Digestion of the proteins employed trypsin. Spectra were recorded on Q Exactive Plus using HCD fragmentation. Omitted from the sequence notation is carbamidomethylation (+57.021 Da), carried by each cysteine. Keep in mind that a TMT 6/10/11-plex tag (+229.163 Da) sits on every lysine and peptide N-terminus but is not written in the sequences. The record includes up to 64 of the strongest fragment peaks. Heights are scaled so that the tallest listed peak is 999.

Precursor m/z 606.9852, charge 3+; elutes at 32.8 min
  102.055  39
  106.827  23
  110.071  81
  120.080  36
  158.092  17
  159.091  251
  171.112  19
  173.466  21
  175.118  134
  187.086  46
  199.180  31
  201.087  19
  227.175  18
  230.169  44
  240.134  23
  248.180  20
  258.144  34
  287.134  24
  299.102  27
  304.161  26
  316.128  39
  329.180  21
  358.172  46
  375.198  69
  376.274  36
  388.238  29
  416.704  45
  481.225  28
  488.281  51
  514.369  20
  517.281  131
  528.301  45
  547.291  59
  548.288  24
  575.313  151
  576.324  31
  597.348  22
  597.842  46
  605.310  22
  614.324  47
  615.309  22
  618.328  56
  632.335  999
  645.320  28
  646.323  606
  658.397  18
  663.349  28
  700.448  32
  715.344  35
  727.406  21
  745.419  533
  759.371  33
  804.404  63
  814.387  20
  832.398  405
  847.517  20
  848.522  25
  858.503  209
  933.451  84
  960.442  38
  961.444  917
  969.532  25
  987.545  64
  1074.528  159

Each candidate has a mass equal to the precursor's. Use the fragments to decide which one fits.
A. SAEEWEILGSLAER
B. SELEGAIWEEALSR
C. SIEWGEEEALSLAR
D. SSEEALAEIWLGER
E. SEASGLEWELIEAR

It's A: SAEEWEILGSLAER.

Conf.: high
Peaks accounted for: E immonium = 102.06 | y1-NH3 = 158.09 | W immonium = 159.09 | internal-LG = 171.11 | y1 = 175.12 | internal-IL-CO = 199.18 | internal-AE = 201.09 | internal-IL = 227.18 | cleaved tag = 230.17 | internal-LGS-H2O = 240.13 | internal-LGS = 258.14 | y2-NH3 = 287.13 | y2 = 304.16 | internal-EW = 316.13 | internal-GSLA = 329.18 | y3-NH3 = 358.17 | y3 = 375.20 | b2 = 388.24 | y4 = 488.28 | b3 = 517.28 | y5 = 575.31 | y6-H2O = 614.32 | y6-NH3 = 615.31 | a4 = 618.33 | y6 = 632.34 | b4 = 646.32 | y7-H2O = 727.41 | y7 = 745.42 | a5 = 804.40 | b5-H2O = 814.39 | b5 = 832.40 | y8 = 858.50 | a6 = 933.45 | b6 = 961.44 | y9-H2O = 969.53 | y9 = 987.55 | b7 = 1074.53
Further peaks fit a co-eluting peptide: TTDPDHIQAVEHFWLLLR/4 at m/z 605.83, with y4 = 514.37 | b3 = 547.29 | y5 = 700.45 | b5 = 759.37 | y6 = 847.52